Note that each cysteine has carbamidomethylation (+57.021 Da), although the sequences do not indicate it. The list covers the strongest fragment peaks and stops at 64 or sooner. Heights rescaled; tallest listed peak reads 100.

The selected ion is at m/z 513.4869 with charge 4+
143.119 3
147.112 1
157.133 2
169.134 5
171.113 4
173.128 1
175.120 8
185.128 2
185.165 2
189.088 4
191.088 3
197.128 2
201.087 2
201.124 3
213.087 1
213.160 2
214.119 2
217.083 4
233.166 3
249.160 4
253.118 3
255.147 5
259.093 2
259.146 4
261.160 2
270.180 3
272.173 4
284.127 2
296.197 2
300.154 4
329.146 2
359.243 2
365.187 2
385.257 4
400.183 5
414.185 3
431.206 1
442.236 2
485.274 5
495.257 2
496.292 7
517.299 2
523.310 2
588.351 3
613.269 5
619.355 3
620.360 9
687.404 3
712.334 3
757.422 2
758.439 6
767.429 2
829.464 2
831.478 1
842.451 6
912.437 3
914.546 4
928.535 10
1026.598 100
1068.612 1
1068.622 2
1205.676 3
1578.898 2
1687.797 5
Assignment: SEFPADHFYDIPDGERR (confidence 90%)
Monoisotopic mass: 2049.9181 Da
From protein: DUF5107 domain-containing protein (SRIMR7_07075, A0ABY3YV89)
Neutral mass: 2049.918 Da
Residues the ladder does not order: S1-E2, P4-D10, P12-D13, G14-R16
Ion assignments: y1 175.120 | y7 842.451 | y14 1687.797 | a2 189.088 | b2 217.083 | y4++ 259.146 | y6-NH3 712.334 | y6++ 365.187

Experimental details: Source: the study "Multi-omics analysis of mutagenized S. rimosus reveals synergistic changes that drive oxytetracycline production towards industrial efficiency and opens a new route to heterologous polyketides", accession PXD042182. Sample origin: Streptomyces rimosus subsp. rimosus. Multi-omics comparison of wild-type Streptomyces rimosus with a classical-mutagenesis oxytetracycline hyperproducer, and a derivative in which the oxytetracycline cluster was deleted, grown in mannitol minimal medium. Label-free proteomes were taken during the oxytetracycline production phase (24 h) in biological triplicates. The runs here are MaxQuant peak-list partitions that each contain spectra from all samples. Conditions of this sample: material: cells. Digestion enzyme: trypsin. MS instrument: Q Exactive HF. Fragments with a clear isotope pattern were recalculated as singly charged ions.